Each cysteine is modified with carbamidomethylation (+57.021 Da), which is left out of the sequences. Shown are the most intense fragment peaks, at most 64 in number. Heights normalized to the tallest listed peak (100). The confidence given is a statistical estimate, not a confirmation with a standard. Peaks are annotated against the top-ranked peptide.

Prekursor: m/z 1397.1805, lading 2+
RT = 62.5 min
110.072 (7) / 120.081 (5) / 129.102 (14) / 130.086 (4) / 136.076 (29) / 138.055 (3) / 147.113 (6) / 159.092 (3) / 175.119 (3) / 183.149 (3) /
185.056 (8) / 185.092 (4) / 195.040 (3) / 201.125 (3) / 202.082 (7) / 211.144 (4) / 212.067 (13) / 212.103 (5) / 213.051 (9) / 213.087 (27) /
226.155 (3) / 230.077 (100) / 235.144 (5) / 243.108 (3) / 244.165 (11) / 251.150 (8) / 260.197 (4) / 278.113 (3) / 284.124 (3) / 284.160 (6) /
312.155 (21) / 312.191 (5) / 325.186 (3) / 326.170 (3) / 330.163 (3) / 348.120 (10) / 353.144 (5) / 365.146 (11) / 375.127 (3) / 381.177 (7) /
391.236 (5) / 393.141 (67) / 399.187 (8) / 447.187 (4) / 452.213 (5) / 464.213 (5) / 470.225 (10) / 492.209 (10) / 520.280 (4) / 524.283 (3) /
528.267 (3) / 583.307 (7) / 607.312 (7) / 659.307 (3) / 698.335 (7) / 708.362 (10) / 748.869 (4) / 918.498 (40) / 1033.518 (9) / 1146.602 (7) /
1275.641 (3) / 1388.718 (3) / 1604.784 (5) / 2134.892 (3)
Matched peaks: 147.113 [y1 +K] | 260.197 [y2 +L] | 391.236 [y3 +M] | 520.280 [y4 +E] | 607.312 [y5 +S] | 708.362 [y6 +T] | 918.498 [y8 +PI] | 1033.518 [y9 +D] | 1146.602 [y10 +I] | 1275.641 [y11 +E] | 1388.718 [y12 +L] | 1604.784 [y14 +TD] | 230.077 [b2 +DN] | 393.141 [b3 +Y] | 492.209 [b4 +V] | 129.102 [y1-H2O] | 130.086 [y1-NH3] | 212.067 [b2-H2O] | 213.051 [b2-NH3] | 375.127 [b3-H2O] | 202.082 [a2] | 365.146 [a3] | 464.213 [a4] | 183.149 [internal-PI-CO] | 185.092 [internal-PD-CO] | 211.144 [internal-PI] | 213.087 [internal-PD] | 278.113 [internal-NY] | 312.155 [internal-VPD] | 312.191 [internal-PIT] | 326.170 [internal-IDP] | 330.163 [internal-LDT] | 348.120 [internal-SEM] | 399.187 [internal-PDVS] | 470.225 [internal-PDVSA] | 528.267 [internal-PITSE] | 583.307 [internal-PDVSAL] | 659.307 [internal-PITSEM] | 136.076 [immonium Y]
Candidate sequences:
1. DNYVPDVSALDTDLEIDPITSEMLK, probability 90%
Modified residues: none
Molecular formula: C121H193N27O46S
Monoisotopic mass: 2792.3314 Da
Precursor mass error: +5.4 ppm
Explained intensity: 80%
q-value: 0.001
From protein: Uncharacterized protein (BOX15_Mlig012633g1, A0A267DWG8)
Organism: Macrostomum lignano

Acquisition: The sample was taken from Macrostomum lignano. Peptides were generated by digestion with trypsin. For these measurements the instrument was Q Exactive and fragmentation was done by HCD.